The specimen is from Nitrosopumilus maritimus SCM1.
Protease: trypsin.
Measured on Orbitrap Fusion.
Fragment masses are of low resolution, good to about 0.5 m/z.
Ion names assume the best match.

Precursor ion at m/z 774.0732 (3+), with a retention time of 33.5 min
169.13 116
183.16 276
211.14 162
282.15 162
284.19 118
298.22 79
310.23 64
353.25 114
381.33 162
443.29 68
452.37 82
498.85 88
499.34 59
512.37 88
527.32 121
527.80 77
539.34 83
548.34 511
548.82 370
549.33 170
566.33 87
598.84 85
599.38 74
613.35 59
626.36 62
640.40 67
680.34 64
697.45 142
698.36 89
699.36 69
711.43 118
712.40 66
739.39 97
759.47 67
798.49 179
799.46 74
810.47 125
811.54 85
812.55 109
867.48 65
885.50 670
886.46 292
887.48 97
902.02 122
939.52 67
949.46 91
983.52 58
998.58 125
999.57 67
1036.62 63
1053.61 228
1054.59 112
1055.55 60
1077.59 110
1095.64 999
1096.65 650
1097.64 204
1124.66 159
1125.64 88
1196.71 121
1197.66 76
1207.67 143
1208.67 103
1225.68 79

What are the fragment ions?
* 284.19 = y2 +HK
* 512.37 = y4 +DL
* 640.40 = y5 +Q
* 711.43 = y6 +A
* 798.49 = y7 +S
* 885.50 = y8 +S
* 443.29 = y8^2
* 998.58 = y9 +I
* 1095.64 = y10 +P
* 1196.71 = y11 +T
* 598.84 = y11^2
* 812.55 = y16^2
* 169.13 = b2 +AP
* 282.15 = b3 +L
* 381.33 = b4 +V
* 452.37 = b5 +A
* 566.33 = b6 +N
* 697.45 = b7 +M
* 810.47 = b8 +I
* 939.52 = b9 +E
* 1053.61 = b11 +GG
* 527.32 = b11^2
* 1124.66 = b12 +A
* 1225.68 = b13 +T
* 613.35 = b13^2
* 867.48 = y8-H2O
* 1077.59 = y10-H2O
* 1036.62 = b11-NH3
* 1207.67 = b13-H2O
* 548.34 = b6-H2O or y10^2
* 712.40 = y6 13C
* 799.46 = y7 13C
* 811.54 = b8 13C
* 886.46 = y8 13C
* 999.57 = y9 13C
* 1054.59 = b11 13C
* 1096.65 = y10 13C
* 1125.64 = b12 13C
* 1197.66 = y11 13C
* 1208.67 = b13-H2O 13C

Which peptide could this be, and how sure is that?
APLVANMIEGGATPISSAQDLHK
Confidence: 0.98

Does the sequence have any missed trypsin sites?
The peptide contains none.

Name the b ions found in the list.
b2, b3, b4, b5, b6, b7, b8, b9, b11, b12 and b13.

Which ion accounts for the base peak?
Assignment for m/z 1095.64: y10, i.e. the last 10 residues (PISSAQDLHK), charge 1+.

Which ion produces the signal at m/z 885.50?
That peak, m/z 885.50, is y8: the last 8 residues (SSAQDLHK), charge 1+.